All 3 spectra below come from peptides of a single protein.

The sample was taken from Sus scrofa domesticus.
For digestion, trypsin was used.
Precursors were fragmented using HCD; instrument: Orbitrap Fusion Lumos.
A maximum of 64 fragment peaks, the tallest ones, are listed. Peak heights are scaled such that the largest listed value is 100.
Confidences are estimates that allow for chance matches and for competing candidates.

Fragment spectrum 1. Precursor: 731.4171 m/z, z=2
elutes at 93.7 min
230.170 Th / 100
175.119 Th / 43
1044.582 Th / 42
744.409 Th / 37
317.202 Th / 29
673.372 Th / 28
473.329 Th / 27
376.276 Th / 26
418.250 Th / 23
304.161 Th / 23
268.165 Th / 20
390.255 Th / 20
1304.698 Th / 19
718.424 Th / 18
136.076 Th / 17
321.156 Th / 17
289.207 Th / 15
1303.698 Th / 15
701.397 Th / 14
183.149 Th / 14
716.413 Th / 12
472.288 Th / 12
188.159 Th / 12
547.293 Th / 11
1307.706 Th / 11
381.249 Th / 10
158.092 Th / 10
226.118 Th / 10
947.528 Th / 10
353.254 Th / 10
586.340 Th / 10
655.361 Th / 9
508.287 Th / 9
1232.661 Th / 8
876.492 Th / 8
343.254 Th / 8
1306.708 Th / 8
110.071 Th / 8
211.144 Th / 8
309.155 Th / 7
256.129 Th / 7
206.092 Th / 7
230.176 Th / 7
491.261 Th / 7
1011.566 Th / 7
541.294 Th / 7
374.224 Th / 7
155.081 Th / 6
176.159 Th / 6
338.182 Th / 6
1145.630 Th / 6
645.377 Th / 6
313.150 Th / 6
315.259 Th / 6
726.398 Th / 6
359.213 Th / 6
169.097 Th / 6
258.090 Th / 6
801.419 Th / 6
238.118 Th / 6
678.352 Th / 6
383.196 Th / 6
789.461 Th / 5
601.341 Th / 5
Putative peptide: [TMT6plex]-STPASAPIGLYR
Conf.: 0.99
Peak identities: 136.076: immonium Y, 158.092: y1-17, 169.097: internal PA, 175.119: y1, 183.149: internal PI-28, 211.144: internal PI, 230.170: tag ion, 238.118: internal PAS-18, 256.129: internal PAS, 268.165: internal PIG, 289.207: a1, 317.202: b1, 321.156: y2-17, 338.182: y2, 381.249: internal PIGL, 390.255: a2, 418.250: b2, 491.261: y4-17, 508.287: y4, 586.340: b4, 645.377: a5, 655.361: b5-18, 673.372: b5, 701.397: y6-17, 716.413: a6, 718.424: y6, 726.398: b6-18, 744.409: b6, 789.461: y7, 876.492: y8, 947.528: y9, 1011.566: b9, 1044.582: y10, 1145.630: y11

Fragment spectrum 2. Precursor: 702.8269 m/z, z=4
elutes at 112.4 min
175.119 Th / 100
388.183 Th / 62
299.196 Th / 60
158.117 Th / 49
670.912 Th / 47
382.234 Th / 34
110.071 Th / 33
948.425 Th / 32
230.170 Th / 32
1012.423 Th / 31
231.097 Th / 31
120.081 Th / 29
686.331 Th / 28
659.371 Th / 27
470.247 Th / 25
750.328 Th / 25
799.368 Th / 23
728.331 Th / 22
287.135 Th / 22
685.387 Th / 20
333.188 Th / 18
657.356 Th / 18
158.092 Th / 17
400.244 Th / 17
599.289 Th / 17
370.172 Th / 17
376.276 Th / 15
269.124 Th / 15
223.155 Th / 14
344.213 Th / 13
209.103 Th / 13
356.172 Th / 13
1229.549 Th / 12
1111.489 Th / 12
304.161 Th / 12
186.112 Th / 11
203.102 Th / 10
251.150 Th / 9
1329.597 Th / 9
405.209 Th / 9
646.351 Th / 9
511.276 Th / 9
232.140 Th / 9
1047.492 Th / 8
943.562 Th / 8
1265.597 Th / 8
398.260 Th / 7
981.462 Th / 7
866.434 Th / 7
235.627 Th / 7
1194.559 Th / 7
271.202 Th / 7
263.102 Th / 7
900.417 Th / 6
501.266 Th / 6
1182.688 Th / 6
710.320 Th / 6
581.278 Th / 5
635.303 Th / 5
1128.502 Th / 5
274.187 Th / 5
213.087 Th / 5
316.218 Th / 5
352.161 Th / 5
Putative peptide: [TMT6plex]-NM[Oxidation]GSDFDVFAHITNNTAEEHTGR
Conf.: 0.99
Peak identities: 110.071: immonium H, 120.081: immonium F, 158.092: y1-17, 175.119: y1, 230.170: tag ion, 232.140: y2, 235.627: y4^2, 269.124: internal NTA-18, 287.135: internal NTA, 316.218: a1, 333.188: y3, 344.213: b1, 356.172: internal FAH, 470.247: y4, 581.278: y5-18, 599.289: y5, 635.303: b4, 686.331: b5-64, 710.320: y6-18, 728.331: y6, 750.328: b5, 799.368: y7, 900.417: y8, 948.425: b7-64, 1012.423: b7, 1047.492: b8-64, 1111.489: b8, 1128.502: y10, 1194.559: b9-64, 1229.549: y11, 1265.597: b10-64, 1329.597: b10

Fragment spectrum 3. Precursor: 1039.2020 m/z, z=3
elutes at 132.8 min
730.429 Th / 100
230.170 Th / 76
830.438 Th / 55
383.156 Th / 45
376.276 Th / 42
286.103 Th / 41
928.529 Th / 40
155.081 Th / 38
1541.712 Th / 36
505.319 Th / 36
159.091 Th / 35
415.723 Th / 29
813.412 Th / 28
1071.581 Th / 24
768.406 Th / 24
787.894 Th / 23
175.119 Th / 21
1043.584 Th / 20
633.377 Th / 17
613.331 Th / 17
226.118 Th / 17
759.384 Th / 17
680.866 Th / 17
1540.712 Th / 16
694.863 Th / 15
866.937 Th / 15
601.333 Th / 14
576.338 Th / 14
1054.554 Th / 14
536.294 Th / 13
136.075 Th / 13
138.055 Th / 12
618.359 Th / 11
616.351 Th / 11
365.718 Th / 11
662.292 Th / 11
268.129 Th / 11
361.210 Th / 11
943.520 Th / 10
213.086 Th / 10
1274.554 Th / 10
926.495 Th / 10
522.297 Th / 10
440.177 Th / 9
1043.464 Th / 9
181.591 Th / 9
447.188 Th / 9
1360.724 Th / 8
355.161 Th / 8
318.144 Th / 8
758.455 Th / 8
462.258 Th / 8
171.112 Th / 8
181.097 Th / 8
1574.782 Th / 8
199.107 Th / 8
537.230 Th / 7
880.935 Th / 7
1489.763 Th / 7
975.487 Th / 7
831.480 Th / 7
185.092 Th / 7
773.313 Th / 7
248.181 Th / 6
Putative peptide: [TMT6plex]-MTRPDLQPGYEGWQALDPTPQEK[TMT6plex]
Conf.: 0.99
Peak identities: 136.075: immonium Y, 155.081: internal PG, 159.091: immonium W, 171.112: internal PT-28, 181.097: internal PT-18, 185.092: internal PD-28, 199.107: internal PT, 213.086: internal PD, 226.118: internal QP, 230.170: tag ion, 318.144: internal PGY, 355.161: internal PQE, 361.210: b1, 365.718: y4^2, 376.276: y1, 415.723: b5^2, 447.188: internal PGYE, 462.258: b2, 505.319: y2, 536.294: b7^2, 601.333: b3-17, 613.331: b9^2, 616.351: y3-17, 618.359: b3, 633.377: y3, 694.863: b10^2, 730.429: y4, 759.384: b11^2, 787.894: b12^2, 813.412: b5-17, 830.438: b5, 831.480: y5, 880.935: b13^2, 926.495: b6-17, 928.529: y6, 943.520: b6, 1043.584: a7, 1054.554: b7-17, 1071.581: b7, 1574.782: b12

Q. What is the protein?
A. Protein-glutamine gamma-glutamyltransferase 2 (TGM2, A0A0B8RZZ6).

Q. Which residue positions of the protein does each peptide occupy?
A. STPASAPIGLYR (105-116), MTRPDLQPGYEGWQALDPTPQEK (342-364), NMGSDFDVFAHITNNTAEEHTGR (484-506).

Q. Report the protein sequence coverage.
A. They cover 58 of 687 residues (8%).